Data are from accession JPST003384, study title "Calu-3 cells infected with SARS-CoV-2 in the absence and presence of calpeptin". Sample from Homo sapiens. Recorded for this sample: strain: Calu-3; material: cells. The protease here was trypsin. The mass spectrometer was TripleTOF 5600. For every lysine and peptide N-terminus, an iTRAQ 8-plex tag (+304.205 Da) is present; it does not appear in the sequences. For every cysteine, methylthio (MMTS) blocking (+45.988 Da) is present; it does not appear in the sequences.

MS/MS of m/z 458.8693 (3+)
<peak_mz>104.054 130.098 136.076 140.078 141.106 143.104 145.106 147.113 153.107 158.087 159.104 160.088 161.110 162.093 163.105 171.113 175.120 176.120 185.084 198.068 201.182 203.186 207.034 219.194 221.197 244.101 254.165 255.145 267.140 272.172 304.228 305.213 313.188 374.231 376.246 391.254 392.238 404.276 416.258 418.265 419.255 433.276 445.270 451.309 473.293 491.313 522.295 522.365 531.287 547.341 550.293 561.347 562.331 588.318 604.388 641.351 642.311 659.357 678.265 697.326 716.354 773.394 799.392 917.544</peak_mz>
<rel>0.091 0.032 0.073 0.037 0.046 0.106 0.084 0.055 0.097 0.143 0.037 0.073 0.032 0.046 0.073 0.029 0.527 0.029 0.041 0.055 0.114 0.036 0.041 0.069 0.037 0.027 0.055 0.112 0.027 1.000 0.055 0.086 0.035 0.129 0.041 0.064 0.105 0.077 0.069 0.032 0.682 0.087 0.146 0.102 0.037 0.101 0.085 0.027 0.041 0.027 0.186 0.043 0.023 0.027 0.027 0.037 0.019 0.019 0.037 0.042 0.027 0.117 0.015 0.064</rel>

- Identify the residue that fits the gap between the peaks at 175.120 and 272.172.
  The observed gap, 97.052, agrees with the residue mass of proline (P), 97.053.

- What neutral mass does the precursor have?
  Computed: 1373.586 Da. Method: (m/z − 1.00728) × 3.

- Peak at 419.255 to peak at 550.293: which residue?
  The interval measures 131.038 and matches methionine (M), residue mass 131.040.

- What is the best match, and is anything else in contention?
  NMM[Oxidation]AACDPR, probability 0.98

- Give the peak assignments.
  y1 at 175.120, y2 at 272.172, y6 at 678.265, b1 at 419.255, b2 at 550.293, b3 at 697.326, y2-NH3 at 255.145, a1 at 391.254, a2 at 522.295, M immonium at 104.054, tag ion at 305.213

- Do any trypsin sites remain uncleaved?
  No site was missed.